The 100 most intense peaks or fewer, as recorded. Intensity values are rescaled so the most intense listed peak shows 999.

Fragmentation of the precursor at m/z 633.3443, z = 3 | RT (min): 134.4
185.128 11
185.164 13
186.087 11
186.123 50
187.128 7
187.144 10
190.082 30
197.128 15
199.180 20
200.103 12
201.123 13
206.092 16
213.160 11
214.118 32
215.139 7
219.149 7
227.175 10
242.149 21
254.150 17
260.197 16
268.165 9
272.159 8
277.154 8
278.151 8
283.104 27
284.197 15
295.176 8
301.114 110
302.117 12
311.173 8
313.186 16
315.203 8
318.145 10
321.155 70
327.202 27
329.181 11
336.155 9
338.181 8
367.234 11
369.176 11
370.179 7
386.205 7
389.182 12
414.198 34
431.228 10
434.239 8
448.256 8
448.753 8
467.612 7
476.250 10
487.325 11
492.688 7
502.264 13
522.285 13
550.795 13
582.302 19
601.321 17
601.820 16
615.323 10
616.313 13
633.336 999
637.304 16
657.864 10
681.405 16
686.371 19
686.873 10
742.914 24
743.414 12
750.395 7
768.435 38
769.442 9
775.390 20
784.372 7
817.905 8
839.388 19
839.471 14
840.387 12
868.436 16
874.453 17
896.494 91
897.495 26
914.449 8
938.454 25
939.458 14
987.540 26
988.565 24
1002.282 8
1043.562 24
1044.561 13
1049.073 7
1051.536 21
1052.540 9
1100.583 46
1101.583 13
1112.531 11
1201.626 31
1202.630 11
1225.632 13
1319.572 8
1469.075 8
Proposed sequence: DGQILGLTGFGASGHQVLK - 0.99
Modified residues: none | Formula: C84H136N24O26 | Share of listed intensity explained: 28% | Taxon: Chlorobaculum tepidum | Order taken from the database: D1-Q3, G14-H15, Q16-V17, L18-K19
Explained peaks: int(GLT-H2O) = 254.150, y2 = 260.197, int(GLT) = 272.159, b3-H2O = 283.104, int(ILG) = 284.197, b3 = 301.114, b3 isotope = 302.117, int(GLTG) = 329.181, a4 = 386.205, b4 = 414.198, y9++ = 448.753, y4 = 487.325, y10++ = 522.285, y11++ = 550.795, y12++ = 601.321, y12++ isotope = 601.820, y13++ = 657.864, y6 = 681.405, y14++ = 686.371, y14++ isotope = 686.873, y15++ = 742.914, y15++ isotope = 743.414, y7 = 768.435, y7 isotope = 769.442, y8 = 839.471, y9 = 896.494, y9 isotope = 897.495, y10 = 1043.562, y10 isotope = 1044.561, y11 = 1100.583, y11 isotope = 1101.583, y12 = 1201.626, y12 isotope = 1202.630

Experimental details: Sample: Chlorobaculum tepidum TLS. Recorded for this sample: material: whole cell lysate; time: 20 hours post incubation. Enzymatic digestion was performed using trypsin. The method of fragmentation was HCD.